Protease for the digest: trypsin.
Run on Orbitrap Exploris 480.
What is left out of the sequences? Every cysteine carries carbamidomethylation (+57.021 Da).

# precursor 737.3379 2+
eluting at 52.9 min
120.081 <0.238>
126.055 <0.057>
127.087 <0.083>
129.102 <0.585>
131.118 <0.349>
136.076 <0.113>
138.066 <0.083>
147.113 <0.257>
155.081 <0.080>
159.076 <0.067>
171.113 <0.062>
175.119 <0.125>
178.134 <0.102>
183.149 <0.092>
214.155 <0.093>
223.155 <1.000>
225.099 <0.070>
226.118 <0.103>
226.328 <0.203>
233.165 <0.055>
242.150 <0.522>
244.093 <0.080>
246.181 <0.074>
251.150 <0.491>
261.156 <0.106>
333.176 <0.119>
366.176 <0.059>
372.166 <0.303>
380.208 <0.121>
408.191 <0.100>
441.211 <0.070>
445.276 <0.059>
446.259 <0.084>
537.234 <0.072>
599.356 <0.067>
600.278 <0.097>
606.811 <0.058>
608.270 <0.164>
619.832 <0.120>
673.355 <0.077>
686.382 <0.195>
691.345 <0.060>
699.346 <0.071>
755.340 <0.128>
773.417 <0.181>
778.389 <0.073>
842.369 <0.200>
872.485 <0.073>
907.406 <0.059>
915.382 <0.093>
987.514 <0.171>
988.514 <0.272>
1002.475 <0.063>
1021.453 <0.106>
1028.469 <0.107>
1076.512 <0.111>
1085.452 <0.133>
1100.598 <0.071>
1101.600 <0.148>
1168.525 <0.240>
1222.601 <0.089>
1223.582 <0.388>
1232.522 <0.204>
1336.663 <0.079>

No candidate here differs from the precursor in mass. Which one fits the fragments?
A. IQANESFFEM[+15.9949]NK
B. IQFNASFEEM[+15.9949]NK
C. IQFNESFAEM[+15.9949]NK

IQFNESFAEM[+15.9949]NK, option C.

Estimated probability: 99%
Peaks accounted for:
m/z 120.081: immonium F
m/z 129.102: y1-H2O
m/z 147.113: y1
m/z 214.155: a2
m/z 242.150: b2
m/z 261.156: y2
m/z 408.191: y3
m/z 537.234: y4
m/z 608.270: y5
m/z 691.345: y6-CH4SO
m/z 755.340: y6
m/z 842.369: y7
m/z 1021.453: y9-CH4SO
m/z 1085.452: y9
m/z 1168.525: y10-CH4SO
m/z 1232.522: y10